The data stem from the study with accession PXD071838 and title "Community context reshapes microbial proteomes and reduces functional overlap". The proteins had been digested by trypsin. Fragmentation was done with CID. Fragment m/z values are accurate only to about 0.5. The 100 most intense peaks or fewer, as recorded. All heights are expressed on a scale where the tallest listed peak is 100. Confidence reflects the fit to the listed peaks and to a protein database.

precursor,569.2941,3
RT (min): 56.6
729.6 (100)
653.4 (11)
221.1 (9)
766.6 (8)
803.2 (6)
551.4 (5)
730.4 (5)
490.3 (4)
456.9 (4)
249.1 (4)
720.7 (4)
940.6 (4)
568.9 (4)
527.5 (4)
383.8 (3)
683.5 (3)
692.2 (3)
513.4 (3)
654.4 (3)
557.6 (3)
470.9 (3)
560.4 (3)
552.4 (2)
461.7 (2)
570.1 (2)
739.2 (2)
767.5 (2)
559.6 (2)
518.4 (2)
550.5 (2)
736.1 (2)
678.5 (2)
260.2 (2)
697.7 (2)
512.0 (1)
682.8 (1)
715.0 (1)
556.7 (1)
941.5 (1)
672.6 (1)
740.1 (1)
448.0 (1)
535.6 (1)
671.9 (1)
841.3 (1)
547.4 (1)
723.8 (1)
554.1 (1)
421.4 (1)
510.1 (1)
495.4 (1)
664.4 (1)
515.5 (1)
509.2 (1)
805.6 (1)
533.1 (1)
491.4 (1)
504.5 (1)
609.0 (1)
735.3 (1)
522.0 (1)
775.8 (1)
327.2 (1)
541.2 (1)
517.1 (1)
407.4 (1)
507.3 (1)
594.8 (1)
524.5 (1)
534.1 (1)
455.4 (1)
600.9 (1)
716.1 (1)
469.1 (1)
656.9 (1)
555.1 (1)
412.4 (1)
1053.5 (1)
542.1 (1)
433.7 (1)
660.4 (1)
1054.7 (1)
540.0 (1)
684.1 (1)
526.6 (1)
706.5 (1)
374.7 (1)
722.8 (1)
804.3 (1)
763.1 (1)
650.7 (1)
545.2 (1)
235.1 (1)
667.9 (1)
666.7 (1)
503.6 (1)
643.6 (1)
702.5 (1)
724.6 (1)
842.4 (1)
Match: TFN(+0.98)GKEYVLYTELK
Probability correct: 95%
Modifications: deamidation on N3; Elemental formula: C80H120N16O25; Calculated mass: 1704.8611 Da; Bonds covered: 5 of 13; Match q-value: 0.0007; From protein: Listeria/Bacterioides repeat-containing protein (SAMN02745229_03511, A0A1M6DFM6); Protein positions: 1013-1026; Taxon: Butyrivibrio fibrisolvens; Measured neutral mass: 1704.860 Da
What each peak is:
* 490.3 = y4
* 653.4 = y5
* 766.6 = y6
* 383.8 = y6++
* 729.6 = y12++
* 803.2 = y13++
* 249.1 = b2
* 940.6 = b8
* 470.9 = b8++
* 527.5 = b9++
* 221.1 = a2
* 491.4 = y4 isotope
* 654.4 = y5 isotope
* 767.5 = y6 isotope
* 941.5 = b8 isotope